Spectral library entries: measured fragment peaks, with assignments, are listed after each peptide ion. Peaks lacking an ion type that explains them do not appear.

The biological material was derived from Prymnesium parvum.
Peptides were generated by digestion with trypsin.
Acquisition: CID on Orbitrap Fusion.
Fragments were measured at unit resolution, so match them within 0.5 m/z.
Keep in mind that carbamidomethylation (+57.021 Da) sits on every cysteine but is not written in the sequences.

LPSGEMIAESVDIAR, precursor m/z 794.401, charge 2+
456.3 (int. 18) (a5 or y4-18),
474.4 (int. 22) (y4),
484.2 (int. 17) (b5),
615.3 (int. 25) (b6),
660.6 (int. 41) (y6),
728.5 (int. 33) (b7),
737.8 (int. 43) (y14(2+)),
785.3 (int. 97) (p-18(2+)),
860.5 (int. 100) (y8),
928.5 (int. 28) (b9),
973.5 (int. 34) (y9),
997.4 (int. 24) (b10-18),
1104.6 (int. 52) (y10)
Estimated confidence: 99%

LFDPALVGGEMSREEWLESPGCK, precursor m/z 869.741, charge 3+
376.2 (int. 19) (b3),
548.2 (int. 17) (y5),
657.3 (int. 20) (b6),
677.3 (int. 19) (y6),
756.3 (int. 37) (b7),
790.4 (int. 9) (y7),
805.4 (int. 11) (y13(2+)),
816.5 (int. 15) (b15(2+)),
897.9 (int. 11) (y15(2+)),
926.4 (int. 51) (y16(2+)),
966.0 (int. 9) (b17(2+)),
975.9 (int. 31) (y17(2+)),
976.5 (int. 22) (y8),
1068.0 (int. 26) (y19(2+)),
1116.6 (int. 89) (y20(2+)),
1151.5 (int. 13) (b21(2+)),
1174.0 (int. 100) (y21(2+))
Estimated confidence: 99%